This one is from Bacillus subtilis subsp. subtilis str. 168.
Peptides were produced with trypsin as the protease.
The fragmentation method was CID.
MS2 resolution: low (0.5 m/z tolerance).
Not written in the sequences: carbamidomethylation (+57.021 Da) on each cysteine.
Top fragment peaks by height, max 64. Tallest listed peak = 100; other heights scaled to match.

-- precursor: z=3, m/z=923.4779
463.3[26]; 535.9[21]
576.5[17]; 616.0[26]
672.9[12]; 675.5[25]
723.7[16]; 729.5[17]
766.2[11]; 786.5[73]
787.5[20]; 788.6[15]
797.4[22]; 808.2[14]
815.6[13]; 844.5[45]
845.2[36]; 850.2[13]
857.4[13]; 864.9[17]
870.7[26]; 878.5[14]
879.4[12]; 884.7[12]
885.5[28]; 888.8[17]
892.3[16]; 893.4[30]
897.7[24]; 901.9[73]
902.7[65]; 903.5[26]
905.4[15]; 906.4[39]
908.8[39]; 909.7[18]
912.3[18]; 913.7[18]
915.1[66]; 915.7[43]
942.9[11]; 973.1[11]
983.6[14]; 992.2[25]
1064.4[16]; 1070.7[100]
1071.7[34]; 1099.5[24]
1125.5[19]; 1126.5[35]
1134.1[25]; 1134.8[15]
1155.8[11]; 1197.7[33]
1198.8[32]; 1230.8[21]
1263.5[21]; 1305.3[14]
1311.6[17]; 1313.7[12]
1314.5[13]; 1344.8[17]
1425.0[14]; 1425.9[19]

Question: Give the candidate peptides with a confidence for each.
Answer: [+43.0058]-VTEEGNLVQLANLNCPGQIVISGTAK
Probability: 0.85
Also possible: another sequence or form - 0.15

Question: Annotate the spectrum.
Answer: 463.3 (y5+) | 535.9 (y11++) | 576.5 (y6+) | 616.0 (y12++) | 672.9 (y13++) | 675.5 (y7+) | 729.5 (y14++) | 786.5 (b7+ or y15++) | 788.6 (y8+) | 850.2 (b15++) | 878.5 (y17++) | 885.5 (b8+) | 942.9 (y18++) | 992.2 (y19++) | 1070.7 (y11+) | 1071.7 (y11+ M+1) | 1126.5 (b10+) | 1134.1 (y22++) | 1197.7 (b11+) | 1230.8 (y12+) | 1263.5 (y24++) | 1311.6 (b12+ or b25++) | 1313.7 (y25++) | 1344.8 (y13+)

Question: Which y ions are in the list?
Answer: y5, y6, y7, y8, y11, y12, y13, y14, y17, y18, y19, y22, y24 and y25.

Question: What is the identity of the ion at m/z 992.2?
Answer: The peak at m/z 992.2 belongs to y19++, i.e. the last 19 residues (VQLANLNCPGQIVISGTAK), charge 2+.